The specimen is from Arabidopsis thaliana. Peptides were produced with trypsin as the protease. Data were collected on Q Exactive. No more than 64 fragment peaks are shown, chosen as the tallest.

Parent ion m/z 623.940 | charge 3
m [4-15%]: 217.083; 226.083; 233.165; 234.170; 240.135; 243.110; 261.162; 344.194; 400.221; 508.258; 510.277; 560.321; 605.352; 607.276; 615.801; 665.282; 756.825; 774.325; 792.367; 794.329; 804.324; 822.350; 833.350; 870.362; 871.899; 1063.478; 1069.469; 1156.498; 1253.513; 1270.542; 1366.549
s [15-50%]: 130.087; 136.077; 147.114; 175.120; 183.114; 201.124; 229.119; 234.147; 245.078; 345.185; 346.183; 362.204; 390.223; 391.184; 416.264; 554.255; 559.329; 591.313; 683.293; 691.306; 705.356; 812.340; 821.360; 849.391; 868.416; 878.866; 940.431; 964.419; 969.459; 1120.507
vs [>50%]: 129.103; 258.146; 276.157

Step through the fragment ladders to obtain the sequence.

Precursor: m/z 623.940; charge: 3+; neutral mass: 1868.798 Da.

y ladder (C-terminus first), start = water + proton (19.018):
y1 147.114: +128.096 = K
y2 276.157: +129.043 = E
y3 391.184: +115.027 = D
y4 554.255: +163.071 = Y
y5 683.293: +129.038 = E
y6 812.340: +129.047 = E
y7 940.431: +128.091 = K
y8 1069.469: +129.038 = E
y9 1156.498: +87.029 = S
y10 1270.542: +114.044 = N
From the end of the y ladder to the whole peptide (MH+): 599.26 = an unresolved gap

Combined: [599.26 Da]NSEKEEYDEK. These steps give only the mass of each gap.

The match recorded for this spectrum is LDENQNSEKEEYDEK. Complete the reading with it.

Gap 599.26 -> LDENQ (599.255)
The peptide's calculated mass is 1868.791 Da.

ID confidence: high
Matched peaks: {"y1-H2O": 129.103, "y2": 276.157, "y2-H2O": 258.146, "y14^2+": 878.866, "a2": 201.124, "y1": 147.114, "b2": 229.119, "y6": 812.340, "y13^2+": 821.360, "y4": 554.255, "y11-NH3^2+": 691.306, "y1-NH3": 130.087, "y3": 391.184, "imm. Y": 136.077, "y7": 940.431, "y5": 683.293, "y10": 1270.542, "y12^2+": 756.825, "y9": 1156.498, "y6-H2O": 794.329, "y10-NH3": 1253.513, "y14-NH3^2+": 870.362, "y8": 1069.469, "y5-H2O": 665.282}